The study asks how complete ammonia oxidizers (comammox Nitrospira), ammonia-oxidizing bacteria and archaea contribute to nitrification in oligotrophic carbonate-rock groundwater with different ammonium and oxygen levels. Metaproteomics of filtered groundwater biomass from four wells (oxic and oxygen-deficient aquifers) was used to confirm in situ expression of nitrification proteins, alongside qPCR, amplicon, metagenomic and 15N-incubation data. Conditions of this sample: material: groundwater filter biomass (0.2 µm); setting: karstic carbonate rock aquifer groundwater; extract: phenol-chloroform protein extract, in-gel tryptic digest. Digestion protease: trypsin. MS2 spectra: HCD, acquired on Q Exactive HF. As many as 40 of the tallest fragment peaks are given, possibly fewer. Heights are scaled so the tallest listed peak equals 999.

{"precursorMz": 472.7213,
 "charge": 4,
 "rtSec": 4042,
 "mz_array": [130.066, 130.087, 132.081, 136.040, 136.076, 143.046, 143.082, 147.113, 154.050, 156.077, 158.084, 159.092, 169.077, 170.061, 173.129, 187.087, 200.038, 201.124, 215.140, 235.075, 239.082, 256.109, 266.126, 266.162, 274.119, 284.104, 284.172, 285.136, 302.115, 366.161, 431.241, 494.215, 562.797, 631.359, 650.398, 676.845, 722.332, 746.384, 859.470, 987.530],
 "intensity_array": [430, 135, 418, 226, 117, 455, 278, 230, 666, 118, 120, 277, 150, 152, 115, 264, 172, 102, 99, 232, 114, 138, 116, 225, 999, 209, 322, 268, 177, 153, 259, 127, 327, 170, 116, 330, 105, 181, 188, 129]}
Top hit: DWSM(+15.99)PMHQLDSLFHK
Confidence: strong, 90%
Lower-ranked matches: DWSMPM(+15.99)HQLDSLFHK [very weak, 5%]
Positional isomers that this scan does not fully resolve.
Chemical formula: C84H122N22O24S2
Monoisotopic mass: 1886.8444 Da
Explained intensity: 56%
Order not shown by the fragments: D1-W2, S3-M4, P5-M6, S11-L12
Fragment ions under the best match:
130.087  y1-NH3
147.113  y1
159.092  Imm-W
173.129  SL-CO internal
201.124  SL internal
235.075  SM(+15.99) internal
266.126  HQ internal
266.162  y2-H2O
274.119  a2
284.104  b2-H2O
284.172  y2
285.136  FH internal
302.115  b2
366.161  PMH internal
431.241  y3
562.797  y9²⁺
631.359  y5
676.845  y11²⁺
722.332  PMHQLD internal
746.384  y6
859.470  y7
987.530  y8